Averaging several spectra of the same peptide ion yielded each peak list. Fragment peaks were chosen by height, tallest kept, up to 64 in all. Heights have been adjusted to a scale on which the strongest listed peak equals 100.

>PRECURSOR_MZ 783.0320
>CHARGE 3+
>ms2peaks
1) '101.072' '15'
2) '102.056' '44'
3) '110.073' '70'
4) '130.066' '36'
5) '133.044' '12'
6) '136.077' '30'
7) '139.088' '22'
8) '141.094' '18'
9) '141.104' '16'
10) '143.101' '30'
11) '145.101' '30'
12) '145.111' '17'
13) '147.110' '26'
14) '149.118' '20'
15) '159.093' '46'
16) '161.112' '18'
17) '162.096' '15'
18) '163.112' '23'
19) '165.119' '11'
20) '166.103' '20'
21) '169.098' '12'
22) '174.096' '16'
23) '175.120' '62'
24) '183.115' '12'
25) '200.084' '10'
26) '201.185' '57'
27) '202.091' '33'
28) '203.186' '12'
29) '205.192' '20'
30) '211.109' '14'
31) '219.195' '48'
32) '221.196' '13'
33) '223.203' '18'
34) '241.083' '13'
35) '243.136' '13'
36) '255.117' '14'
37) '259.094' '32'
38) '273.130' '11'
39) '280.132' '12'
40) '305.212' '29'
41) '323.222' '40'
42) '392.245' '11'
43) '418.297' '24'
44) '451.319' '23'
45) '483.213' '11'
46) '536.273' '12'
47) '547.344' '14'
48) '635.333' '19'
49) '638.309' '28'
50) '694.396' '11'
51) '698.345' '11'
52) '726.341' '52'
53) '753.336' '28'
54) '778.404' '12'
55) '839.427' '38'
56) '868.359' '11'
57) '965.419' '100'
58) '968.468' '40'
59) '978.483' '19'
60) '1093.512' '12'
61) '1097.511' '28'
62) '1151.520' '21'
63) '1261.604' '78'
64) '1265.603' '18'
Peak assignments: 102.056 imm. E, 133.044 imm. C(cam), 136.077 imm. Y, 159.093 imm. W, 175.120 y1, 305.212 intact tag, 392.245 b1, 483.213 y7²⁺, 638.309 y4, 698.345 a4, 726.341 b4, 753.336 y5, 839.427 b5, 868.359 y6, 965.419 y7, 968.468 b6, 1097.511 b7, 1151.520 y9, 1265.603 b9-H2O
Assignment: (itraq8)-SSSC(cam)IEEVSVPDDNWYR (very strong, 99%)
Formula: C93[13C]7H151N26[15N]O36S; Explained intensity: 38%; Backbone bonds with an ion: 11 of 16; Protein match: Cyclopropane-fatty-acyl-phospholipid synthase (cfa, P0A9H7); Residues: 2-18

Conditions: organism=Escherichia coli. The experiment used HCD for fragmentation.